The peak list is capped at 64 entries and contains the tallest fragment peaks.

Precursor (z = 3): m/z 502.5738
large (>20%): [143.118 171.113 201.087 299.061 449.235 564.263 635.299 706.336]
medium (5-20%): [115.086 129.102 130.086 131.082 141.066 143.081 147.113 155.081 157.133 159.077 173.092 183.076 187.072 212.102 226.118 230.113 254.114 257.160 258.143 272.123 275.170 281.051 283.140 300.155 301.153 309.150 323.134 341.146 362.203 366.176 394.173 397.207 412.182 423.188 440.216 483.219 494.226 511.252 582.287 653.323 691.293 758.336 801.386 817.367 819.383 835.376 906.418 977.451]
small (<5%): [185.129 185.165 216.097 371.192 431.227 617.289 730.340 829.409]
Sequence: GLEAASAAEAADSSQK, 99%
Precursor mass error: -0.6 ppm
Matched intensity: 76%
Protein: Testis-specific Y-encoded-like protein 4 (TSPYL4, Q9UJ04)
Location: 99-114
Stretches of unproven order: G1-L2, A5-S6
Assigned peaks: 143.118 is a2+, 564.263 is y5+, 706.336 is y7+, 635.299 is y6+, 449.235 is y4+, 171.113 is b2+, 201.087 is internal EA, 362.203 is y3+, 835.376 is y8+, 511.252 is b6-H2O+, 147.113 is y1+, 272.123 is internal EAA, 212.102 is internal AAS-H2O, 173.092 is y3-NH3++, 129.102 is y1-H2O+, 582.287 is b7-H2O+, 906.418 is y9+, 143.081 is internal AA, 130.086 is y1-NH3+, 115.086 is internal AA-CO, 258.143 is y2-NH3+, 230.113 is internal AAS, 159.077 is internal AS, 183.076 is internal EA-H2O, 817.367 is y8-H2O+, 300.155 is b3+, 275.170 is y2+, 187.072 is internal AD, 141.066 is internal AS-H2O, 254.114 is internal EAA-H2O, 309.150 is y6-H2O++, 977.451 is y10+, 653.323 is b8-H2O+, 257.160 is y2-H2O+, 301.153 is internal AASA, 131.082 is internal AS-CO, 617.289 is y6-H2O+, 431.227 is y4-H2O+, 371.192 is b4+, 216.097 is internal SQ

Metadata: Sample: Homo sapiens. Digestion was done with trypsin. For these spectra the fragmentation method was HCD.